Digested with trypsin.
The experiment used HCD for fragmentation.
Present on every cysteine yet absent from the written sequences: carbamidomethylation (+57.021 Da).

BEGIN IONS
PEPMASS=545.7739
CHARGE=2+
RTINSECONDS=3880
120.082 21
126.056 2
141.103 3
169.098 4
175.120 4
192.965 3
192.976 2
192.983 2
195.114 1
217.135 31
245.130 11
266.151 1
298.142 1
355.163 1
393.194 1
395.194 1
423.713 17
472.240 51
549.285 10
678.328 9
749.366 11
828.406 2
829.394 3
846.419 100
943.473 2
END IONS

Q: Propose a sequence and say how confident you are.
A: FPPAEGVSMR
Certainty: confident, 99%
Other candidates: n/a

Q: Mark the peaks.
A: 120.082 immonium F, 141.103 int PA-CO, 169.098 int PA, 175.120 y(1)+, 195.114 int PP, 217.135 a(2)+, 245.130 b(2)+, 266.151 int PPA, 298.142 int PAE, 355.163 int PAEG, 393.194 y(3)+, 395.194 int PPAE, 423.713 y(8)++, 472.240 y(9)++, 549.285 y(5)+, 678.328 y(6)+, 749.366 y(7)+, 828.406 y(8)-H2O+, 829.394 y(8)-NH3+, 846.419 y(8)+, 943.473 y(9)+

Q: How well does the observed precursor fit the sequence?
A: The computed m/z is 545.7711; the error is therefore +5.1 ppm.

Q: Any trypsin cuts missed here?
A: No site was missed.